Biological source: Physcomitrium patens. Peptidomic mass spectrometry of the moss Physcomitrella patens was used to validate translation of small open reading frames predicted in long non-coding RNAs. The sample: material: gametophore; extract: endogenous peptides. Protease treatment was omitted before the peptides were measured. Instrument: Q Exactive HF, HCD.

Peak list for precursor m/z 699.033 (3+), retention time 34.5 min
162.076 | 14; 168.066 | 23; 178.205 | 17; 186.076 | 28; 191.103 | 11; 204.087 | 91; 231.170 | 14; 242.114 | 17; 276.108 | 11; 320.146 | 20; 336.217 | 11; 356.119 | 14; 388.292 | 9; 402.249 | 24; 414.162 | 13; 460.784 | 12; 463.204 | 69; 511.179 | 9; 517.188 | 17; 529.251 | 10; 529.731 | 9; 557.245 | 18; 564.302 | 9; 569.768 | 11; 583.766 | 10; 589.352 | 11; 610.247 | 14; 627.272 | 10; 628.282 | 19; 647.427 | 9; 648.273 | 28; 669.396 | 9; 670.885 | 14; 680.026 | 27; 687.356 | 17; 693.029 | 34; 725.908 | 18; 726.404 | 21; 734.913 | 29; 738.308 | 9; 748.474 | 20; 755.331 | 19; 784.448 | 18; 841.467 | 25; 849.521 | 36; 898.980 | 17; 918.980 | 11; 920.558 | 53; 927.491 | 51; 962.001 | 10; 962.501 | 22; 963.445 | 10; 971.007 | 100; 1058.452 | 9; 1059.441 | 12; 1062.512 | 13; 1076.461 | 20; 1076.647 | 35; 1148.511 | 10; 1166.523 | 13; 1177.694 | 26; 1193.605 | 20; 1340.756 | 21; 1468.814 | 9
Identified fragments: 242.114: b3, 388.292: y3, 414.162: b5, 460.784: y8^2, 511.179: b6-NH3, 589.352: y11^2, 610.247: b7-NH3, 627.272: b7, 647.427: y5, 670.885: y12^2, 680.026: y19^3, 693.029: parent-H2O^3, 725.908: y13-H2O^2, 726.404: y13-NH3^2, 734.913: y13^2, 738.308: b8-NH3, 748.474: y6, 755.331: b8, 784.448: y14^2, 841.467: y15^2, 849.521: y7, 898.980: y16^2, 918.980: y17-NH3^2, 920.558: y8, 927.491: y17^2, 962.001: y18-H2O^2, 962.501: y18-NH3^2, 971.007: y18^2, 1058.452: b11-H2O, 1059.441: b11-NH3, 1076.461: b11, 1076.647: y10, 1177.694: y11, 1340.756: y12, 1468.814: y13
Peptide candidates: {"GPSGDNVQYTGVATTMKKLK": "confident"}
Calculated monoisotopic mass: 2094.0779 Da
Bond coverage: 16 of 19
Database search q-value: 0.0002
Order taken from the database: M16-K17, K18-K20